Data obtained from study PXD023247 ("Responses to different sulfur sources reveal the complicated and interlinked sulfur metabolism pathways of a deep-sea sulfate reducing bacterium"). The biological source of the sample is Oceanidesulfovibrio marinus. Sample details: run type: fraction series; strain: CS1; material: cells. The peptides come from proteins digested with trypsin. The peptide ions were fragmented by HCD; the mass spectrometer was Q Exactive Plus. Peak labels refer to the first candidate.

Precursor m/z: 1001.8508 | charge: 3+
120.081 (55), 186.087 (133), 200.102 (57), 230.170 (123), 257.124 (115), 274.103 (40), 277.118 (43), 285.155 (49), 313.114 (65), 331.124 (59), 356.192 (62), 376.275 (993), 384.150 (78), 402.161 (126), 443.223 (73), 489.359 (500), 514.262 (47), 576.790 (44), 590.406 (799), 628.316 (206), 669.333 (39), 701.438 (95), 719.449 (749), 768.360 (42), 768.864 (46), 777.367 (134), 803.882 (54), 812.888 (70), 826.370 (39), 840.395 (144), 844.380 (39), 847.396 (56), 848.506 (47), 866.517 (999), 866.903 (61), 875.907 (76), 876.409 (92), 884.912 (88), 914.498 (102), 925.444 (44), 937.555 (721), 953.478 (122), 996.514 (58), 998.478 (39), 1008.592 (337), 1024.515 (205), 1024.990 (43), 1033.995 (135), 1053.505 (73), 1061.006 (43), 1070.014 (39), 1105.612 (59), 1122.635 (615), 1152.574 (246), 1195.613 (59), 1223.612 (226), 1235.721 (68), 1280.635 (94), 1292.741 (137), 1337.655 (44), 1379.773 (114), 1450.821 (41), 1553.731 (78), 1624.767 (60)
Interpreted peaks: 120.081 is Imm-F; 186.087 is int(NA); 200.102 is int(AQ); 230.170 is intact tag; 257.124 is int(QAG); 274.103 is int(GTD); 277.118 is int(FE); 285.155 is int(GIN); 331.124 is int(GGTD); 356.192 is int(GINA); 376.275 is y1; 489.359 is y2; 576.790 is b13^2+; 590.406 is y3; 628.316 is b8; 669.333 is b16^2+; 701.438 is y4-H2O; 719.449 is y4; 768.360 is b18-H2O^2+; 768.864 is b18-H2O^2+ isotope; 777.367 is b18^2+; 803.882 is b19-H2O^2+; 812.888 is b19^2+; 840.395 is b10; 847.396 is b20-H2O^2+; 848.506 is y5-H2O; 866.517 is y5; 875.907 is b21-H2O^2+; 876.409 is b21-H2O^2+ isotope; 884.912 is b21^2+; 937.555 is y6; 953.478 is b11; 998.478 is b23^2+; 1008.592 is y7; 1024.515 is b12; 1024.990 is b24-H2O^2+; 1033.995 is b24^2+; 1061.006 is b25-NH3^2+; 1105.612 is y8-NH3; 1122.635 is y8; 1152.574 is b13; 1195.613 is a14; 1223.612 is b14; 1235.721 is y9; 1280.635 is b15; 1292.741 is y10; 1337.655 is b16; 1379.773 is y11; 1450.821 is y12; 1553.731 is b18; 1624.767 is b19
Match: VGGSGGGRPDLAQAGGTDASGINAAFETLK(tmt), 99%
Modifications: a TMT 6/10/11-plex tag on K30 | Elemental formula: C124[13C]4H208N37[15N]O45 | Bond coverage: 20 of 29 | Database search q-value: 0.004 | Source protein: Alanine--tRNA ligase (alaS, A0ABX6NMT4) | Location: 851-880 | Species: Oceanidesulfovibrio marinus